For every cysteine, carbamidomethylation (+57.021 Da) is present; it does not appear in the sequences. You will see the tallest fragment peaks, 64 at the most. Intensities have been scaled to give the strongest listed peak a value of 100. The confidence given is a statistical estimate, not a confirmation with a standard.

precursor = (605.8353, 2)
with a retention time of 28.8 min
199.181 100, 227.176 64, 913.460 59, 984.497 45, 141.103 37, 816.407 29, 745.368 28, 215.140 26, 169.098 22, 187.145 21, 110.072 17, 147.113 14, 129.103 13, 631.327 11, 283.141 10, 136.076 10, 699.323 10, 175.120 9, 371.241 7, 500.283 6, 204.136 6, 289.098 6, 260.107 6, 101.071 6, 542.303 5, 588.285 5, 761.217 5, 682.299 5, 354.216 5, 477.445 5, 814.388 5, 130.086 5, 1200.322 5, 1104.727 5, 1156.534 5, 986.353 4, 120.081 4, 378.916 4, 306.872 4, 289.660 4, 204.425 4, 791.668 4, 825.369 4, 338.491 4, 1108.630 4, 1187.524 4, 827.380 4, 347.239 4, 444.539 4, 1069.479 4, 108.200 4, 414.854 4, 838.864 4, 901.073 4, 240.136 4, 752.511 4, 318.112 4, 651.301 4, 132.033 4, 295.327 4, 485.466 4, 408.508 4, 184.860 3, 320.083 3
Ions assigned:
| m/z | ion |
|---|---|
| 215.140 | y2 +PV |
| 371.241 | y3 +R |
| 500.283 | y4 +E |
| 631.327 | y5 +M |
| 745.368 | y6 +N |
| 816.407 | y7 +A |
| 913.460 | y8 +P |
| 984.497 | y9 +A |
| 227.176 | b2 +II |
| 354.216 | y3-NH3 |
| 199.181 | a2 |
| 141.103 | internal-AP-CO |
| 169.098 | internal-AP |
| 240.136 | internal-APA |
| 283.141 | internal-PAN |
| 699.323 | internal-PANMER |
Peptide: IIAPANMERPV - 99%
Mods: none; Elemental formula: C53H91N15O15S; Theoretical neutral mass: 1209.6540 Da; Protein: Abl interactor 1 (ABI1, Q8IZP0); Organism: Homo sapiens; Observed mass: 1209.656 Da; Order taken from the database: P10-V11

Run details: The sample originates from Homo sapiens. Conditions of this sample: clinical group: histologically normal; time: adult; material: monocytes; extract: basic reversed-phase peptide fractionation; method: basic reversed-phase fractionation, LTQ Orbitrap Velos; fraction: 22. Tandem mass spectra were obtained by HCD.